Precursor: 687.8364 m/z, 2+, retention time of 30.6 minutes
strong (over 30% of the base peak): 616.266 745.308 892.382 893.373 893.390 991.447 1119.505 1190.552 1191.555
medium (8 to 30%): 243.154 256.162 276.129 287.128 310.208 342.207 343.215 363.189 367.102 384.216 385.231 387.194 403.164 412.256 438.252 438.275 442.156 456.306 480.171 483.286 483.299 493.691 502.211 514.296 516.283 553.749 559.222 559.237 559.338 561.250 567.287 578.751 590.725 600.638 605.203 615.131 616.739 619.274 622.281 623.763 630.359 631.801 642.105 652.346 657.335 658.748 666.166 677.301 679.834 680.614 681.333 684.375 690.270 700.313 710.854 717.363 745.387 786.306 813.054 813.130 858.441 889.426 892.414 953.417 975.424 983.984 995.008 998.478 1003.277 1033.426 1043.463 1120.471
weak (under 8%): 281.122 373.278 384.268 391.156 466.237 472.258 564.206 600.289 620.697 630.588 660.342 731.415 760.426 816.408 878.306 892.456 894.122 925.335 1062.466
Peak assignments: [(745.308, "y7"), (991.447, "y9"), (892.382, "y8"), (616.266, "y6"), (1190.552, "y12"), (1119.505, "y11"), (387.194, "y3"), (483.286, "b6"), (630.359, "b7"), (622.281, "y13-H2O++"), (256.162, "b3"), (559.237, "y5"), (1062.466, "y10")]
Shortlist:
#1 LAAGAVFEGGDPDR: 99%
Modified residues: none | Formula: C59H91N17O21 | Precursor error: +0.5 ppm | Share of listed intensity explained: 29% | Backbone bonds with an ion: 9 of 13 | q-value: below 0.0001 | Protein: Myo-inositol catabolism protein IolB (iolB, A0A0H3C7W4) | Protein's organism: Caulobacter vibrioides | Neutral mass: 1373.658 Da

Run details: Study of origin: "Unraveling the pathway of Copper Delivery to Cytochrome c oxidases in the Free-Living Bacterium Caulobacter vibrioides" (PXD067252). Sample species: Caulobacter vibrioides NA1000. Sample conditions: strain: NA1000; material: whole cells. The sample was digested using trypsin. The instrument was timsTOF Pro.